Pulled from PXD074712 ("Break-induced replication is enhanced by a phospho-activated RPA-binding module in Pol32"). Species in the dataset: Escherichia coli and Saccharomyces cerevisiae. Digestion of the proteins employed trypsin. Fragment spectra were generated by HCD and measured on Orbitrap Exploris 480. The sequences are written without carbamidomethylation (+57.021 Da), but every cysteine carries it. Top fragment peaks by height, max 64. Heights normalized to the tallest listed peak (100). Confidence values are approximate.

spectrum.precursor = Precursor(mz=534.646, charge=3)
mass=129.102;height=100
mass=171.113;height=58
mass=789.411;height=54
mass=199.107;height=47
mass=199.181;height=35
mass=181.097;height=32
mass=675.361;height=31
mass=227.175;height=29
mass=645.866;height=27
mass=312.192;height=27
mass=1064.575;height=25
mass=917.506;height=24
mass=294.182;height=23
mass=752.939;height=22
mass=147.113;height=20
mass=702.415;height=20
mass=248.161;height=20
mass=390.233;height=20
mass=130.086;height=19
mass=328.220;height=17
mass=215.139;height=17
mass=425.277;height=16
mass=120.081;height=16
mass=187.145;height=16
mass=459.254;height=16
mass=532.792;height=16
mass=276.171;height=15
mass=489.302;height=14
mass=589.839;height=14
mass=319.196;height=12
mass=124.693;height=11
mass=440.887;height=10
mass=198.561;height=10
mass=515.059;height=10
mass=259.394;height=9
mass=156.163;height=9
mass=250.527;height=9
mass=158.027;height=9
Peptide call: PTLLLFKNGEVAATK
P(correct): 0.99
Mods: none
Elemental formula: C74H124N18O21
Theoretical neutral mass: 1600.9188 Da
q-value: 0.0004
From protein: Thioredoxin 1 (trxA, P0AA27)
Observed mass: 1600.916 Da
Termini: one end was not made by the enzyme
Residues the ladder does not order: G9-E10
Peak identities:
mass=129.102;height=100 y1-H2O
mass=171.113;height=58 a2
mass=789.411;height=54 y8
mass=199.107;height=47 b2
mass=199.181;height=35 LL-CO internal
mass=181.097;height=32 b2-H2O
mass=675.361;height=31 y7
mass=227.175;height=29 LL internal
mass=645.866;height=27 y12++
mass=312.192;height=27 b3
mass=1064.575;height=25 y10
mass=917.506;height=24 y9
mass=294.182;height=23 b3-H2O
mass=752.939;height=22 y14++
mass=147.113;height=20 y1
mass=702.415;height=20 y13++
mass=248.161;height=20 y2
mass=390.233;height=20 y4
mass=130.086;height=19 y1-NH3
mass=328.220;height=17 TLL internal
mass=215.139;height=17 TL internal
mass=425.277;height=16 b4
mass=120.081;height=16 F immonium
mass=187.145;height=16 TL-CO internal
mass=459.254;height=16 y9++
mass=532.792;height=16 y10++
mass=276.171;height=15 FK internal
mass=489.302;height=14 y5
mass=589.839;height=14 n/a
mass=319.196;height=12 y3
mass=124.693;height=11 n/a
mass=440.887;height=10 n/a
mass=198.561;height=10 n/a
mass=515.059;height=10 n/a
mass=259.394;height=9 n/a
mass=156.163;height=9 n/a
mass=250.527;height=9 n/a
mass=158.027;height=9 n/a